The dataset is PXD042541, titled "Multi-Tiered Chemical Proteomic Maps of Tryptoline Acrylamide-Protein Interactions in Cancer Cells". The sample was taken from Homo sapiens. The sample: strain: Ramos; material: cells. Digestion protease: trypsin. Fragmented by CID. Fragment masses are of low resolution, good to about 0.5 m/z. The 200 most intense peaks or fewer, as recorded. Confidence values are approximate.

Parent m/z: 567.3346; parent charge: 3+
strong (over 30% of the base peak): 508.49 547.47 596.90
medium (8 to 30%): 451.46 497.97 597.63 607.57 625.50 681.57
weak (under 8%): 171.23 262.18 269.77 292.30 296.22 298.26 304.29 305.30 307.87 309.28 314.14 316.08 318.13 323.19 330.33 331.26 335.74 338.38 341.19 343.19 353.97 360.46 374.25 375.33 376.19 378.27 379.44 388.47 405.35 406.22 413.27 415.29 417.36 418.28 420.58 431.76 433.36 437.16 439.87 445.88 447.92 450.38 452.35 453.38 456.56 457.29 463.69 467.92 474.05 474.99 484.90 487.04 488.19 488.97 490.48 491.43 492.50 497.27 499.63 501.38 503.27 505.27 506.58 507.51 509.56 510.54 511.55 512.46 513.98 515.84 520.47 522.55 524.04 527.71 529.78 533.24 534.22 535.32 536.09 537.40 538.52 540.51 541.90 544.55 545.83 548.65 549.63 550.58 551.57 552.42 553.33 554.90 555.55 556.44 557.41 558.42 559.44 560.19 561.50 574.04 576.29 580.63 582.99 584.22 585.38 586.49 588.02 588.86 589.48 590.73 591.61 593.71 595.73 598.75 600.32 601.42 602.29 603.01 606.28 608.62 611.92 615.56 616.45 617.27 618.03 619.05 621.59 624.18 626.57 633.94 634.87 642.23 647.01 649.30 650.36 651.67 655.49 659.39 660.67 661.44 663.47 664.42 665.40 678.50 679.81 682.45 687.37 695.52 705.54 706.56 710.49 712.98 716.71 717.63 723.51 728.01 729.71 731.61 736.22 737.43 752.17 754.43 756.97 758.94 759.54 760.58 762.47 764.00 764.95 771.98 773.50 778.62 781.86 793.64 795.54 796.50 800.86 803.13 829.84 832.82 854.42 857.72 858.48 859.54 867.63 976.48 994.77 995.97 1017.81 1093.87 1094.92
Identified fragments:
451.46,y1 +K[TMTpro]
508.49,y2 +G
607.57,y3 +V
304.29,y3^2+
681.57,b3 +[TMTpro]-QTF
994.77,b6 +PSE
497.97,b6^2+
1093.87,b7 +V
547.47,b7^2+
596.90,b8^2+ +V
490.48,y2-H2O
488.97,b6-H2O^2+
538.52,b7-H2O^2+
588.02,b8-H2O^2+
625.50,b9^2+ or y9-H2O^2+
452.35,y1 M+1
491.43,y2-H2O M+1
509.56,y2 M+1
608.62,y3 M+1
682.45,b3 M+1
1094.92,b7 M+1
Top candidate: [TMTpro]-QTFPSEVVGK[TMTpro], 99%
PTMs: a TMTpro tag on the N-terminus and a TMTpro tag on K10 | Chemical formula: C65[13C]14H128N14[15N]4O22 | Monoisotopic mass: 1698.9802 Da | Mass error: +1.1 ppm | Bond coverage: 5 of 9 | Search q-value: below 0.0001 | Protein: Telomere-associated protein RIF1 (RIF1, Q5UIP0) | Observed mass: 1698.982 Da